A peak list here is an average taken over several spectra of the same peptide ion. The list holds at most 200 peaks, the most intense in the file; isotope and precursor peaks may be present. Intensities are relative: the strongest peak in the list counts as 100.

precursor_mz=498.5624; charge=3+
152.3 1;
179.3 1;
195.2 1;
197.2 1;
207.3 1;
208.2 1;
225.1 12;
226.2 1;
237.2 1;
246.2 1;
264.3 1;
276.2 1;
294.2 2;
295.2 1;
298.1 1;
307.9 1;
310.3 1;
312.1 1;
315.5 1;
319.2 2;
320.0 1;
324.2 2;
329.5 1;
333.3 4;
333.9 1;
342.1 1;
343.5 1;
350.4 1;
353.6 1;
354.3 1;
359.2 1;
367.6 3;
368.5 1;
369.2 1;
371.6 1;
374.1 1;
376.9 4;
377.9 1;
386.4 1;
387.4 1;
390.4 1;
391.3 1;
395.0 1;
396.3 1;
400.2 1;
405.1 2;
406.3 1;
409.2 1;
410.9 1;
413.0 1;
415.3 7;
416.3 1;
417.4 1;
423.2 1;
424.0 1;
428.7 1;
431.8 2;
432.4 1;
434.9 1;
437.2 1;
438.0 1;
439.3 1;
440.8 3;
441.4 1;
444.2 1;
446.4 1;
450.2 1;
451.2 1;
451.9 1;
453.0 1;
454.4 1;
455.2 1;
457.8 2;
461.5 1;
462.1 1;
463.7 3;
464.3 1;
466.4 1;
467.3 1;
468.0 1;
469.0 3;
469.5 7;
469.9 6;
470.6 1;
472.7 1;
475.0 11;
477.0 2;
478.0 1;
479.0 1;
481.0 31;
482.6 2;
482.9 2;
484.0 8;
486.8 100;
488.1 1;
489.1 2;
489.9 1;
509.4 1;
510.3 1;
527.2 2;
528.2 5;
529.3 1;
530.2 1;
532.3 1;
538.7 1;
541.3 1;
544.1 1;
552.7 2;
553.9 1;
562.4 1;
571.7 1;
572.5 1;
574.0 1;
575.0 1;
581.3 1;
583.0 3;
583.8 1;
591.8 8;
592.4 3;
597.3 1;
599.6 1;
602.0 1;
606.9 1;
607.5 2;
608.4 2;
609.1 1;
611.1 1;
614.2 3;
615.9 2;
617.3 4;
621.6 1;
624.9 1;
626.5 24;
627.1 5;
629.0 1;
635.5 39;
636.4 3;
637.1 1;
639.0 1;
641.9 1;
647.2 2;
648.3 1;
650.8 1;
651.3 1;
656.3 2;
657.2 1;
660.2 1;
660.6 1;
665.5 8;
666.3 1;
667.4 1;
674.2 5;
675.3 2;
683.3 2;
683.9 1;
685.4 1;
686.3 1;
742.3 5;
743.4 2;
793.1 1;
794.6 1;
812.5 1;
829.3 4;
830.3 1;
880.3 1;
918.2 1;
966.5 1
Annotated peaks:
m/z 614.2: y6+
m/z 742.3: y8+ +GA
m/z 829.3: y9+ +S
m/z 415.3: y9++
m/z 591.8: y12++ +TDH
m/z 635.5: y13++ +S
m/z 225.1: b2+ +SH
m/z 528.2: b5+ +STD
m/z 376.9: b7++ +HS
m/z 440.8: b9++ +GA
m/z 674.2: b14++
m/z 626.5: y13-H2O++
m/z 367.6: b7-H2O++
m/z 615.9: b13-H2O++
m/z 475.0: y10-H2O++ or b10-H2O++
m/z 484.0: y10++ or b10++
m/z 665.5: b14-H2O++ or b6+
m/z 529.3: b5+ isotope
m/z 743.4: y8+ isotope
m/z 830.3: y9+ isotope
Proposed sequence: SHSTDHSGASHGSVK (prob. 99%)
Formula: C59H92N22O24
Protein's organism: Escherichia coli

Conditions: The specimen is from Escherichia coli. Fragmentation technique: CID. Low-resolution MS/MS; allow 0.5 m/z on fragment masses.